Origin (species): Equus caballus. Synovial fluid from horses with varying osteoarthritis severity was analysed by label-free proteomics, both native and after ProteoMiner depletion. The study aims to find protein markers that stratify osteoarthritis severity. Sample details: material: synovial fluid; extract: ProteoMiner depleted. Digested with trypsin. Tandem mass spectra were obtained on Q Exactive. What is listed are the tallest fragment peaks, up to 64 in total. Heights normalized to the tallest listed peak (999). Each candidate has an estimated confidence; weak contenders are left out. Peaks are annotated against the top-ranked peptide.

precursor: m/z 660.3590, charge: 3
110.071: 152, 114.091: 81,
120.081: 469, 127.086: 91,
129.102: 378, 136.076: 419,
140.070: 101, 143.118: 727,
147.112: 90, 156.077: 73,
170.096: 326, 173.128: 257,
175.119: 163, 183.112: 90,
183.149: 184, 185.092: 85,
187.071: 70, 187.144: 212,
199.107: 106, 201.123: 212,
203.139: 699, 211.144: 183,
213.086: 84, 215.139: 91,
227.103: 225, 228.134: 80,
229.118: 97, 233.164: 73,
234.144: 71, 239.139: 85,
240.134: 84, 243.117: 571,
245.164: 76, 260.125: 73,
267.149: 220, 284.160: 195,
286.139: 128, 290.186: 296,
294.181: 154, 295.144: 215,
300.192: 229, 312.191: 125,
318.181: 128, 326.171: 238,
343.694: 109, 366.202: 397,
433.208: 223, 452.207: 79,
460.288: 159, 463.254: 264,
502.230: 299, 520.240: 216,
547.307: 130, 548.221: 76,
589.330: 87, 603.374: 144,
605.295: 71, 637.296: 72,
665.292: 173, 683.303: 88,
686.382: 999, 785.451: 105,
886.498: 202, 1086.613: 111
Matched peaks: {"y1 +R": 175.12, "y4 +VVS": 460.29, "y5 +E": 589.33, "y6 +P": 686.38, "y6^2": 343.69, "y7 +V": 785.45, "y8 +T": 886.50, "y10 +TV": 1086.61, "b2 +[+57.0215]-LF": 318.18, "b3 +D": 433.21, "b4 +S": 520.24, "b5 +Y": 683.30, "b4-H2O": 502.23, "b5-H2O": 665.29, "a1": 143.12, "a2": 290.19, "int. PIT-H2O": 294.18, "int. VTV": 300.19, "int. PIT": 312.19, "int. VPE": 326.17, "immonium F": 120.08, "immonium Y": 136.08}
What it could be:
* [+57.0215]-LFDSYPITVTVPEVVSR	0.40
* anything else	0.60